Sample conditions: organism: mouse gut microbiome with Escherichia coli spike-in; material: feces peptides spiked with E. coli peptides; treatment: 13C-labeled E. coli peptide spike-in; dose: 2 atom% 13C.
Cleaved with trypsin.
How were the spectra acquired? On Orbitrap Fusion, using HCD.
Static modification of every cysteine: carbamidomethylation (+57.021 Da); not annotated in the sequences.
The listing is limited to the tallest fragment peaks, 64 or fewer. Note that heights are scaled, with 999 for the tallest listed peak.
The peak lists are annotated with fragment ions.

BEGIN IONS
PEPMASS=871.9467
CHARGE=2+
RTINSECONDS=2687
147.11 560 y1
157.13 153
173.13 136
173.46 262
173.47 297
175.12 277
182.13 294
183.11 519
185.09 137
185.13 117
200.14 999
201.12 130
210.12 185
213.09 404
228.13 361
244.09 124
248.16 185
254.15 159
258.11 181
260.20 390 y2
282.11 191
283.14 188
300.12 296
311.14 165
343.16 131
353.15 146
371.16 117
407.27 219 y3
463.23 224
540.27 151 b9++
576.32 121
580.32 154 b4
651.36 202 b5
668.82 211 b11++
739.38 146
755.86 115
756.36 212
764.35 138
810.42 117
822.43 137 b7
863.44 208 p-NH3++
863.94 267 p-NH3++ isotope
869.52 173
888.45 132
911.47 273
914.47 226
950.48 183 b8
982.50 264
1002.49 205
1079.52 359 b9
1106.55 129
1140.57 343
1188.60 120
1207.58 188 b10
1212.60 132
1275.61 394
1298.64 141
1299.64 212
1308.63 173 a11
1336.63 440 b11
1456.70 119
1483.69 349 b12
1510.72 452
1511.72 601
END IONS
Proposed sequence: RFYLAGNQEQEFLK
Estimated confidence: confident
Elemental formula: C80H119N21O23 | Calculated mass: 1741.8788 Da | Share of listed intensity explained: 27% | Backbone bonds with an ion: 9 of 13 | Observed mass: 1741.879 Da | Residues the ladder does not order: R1-L4, G6-N7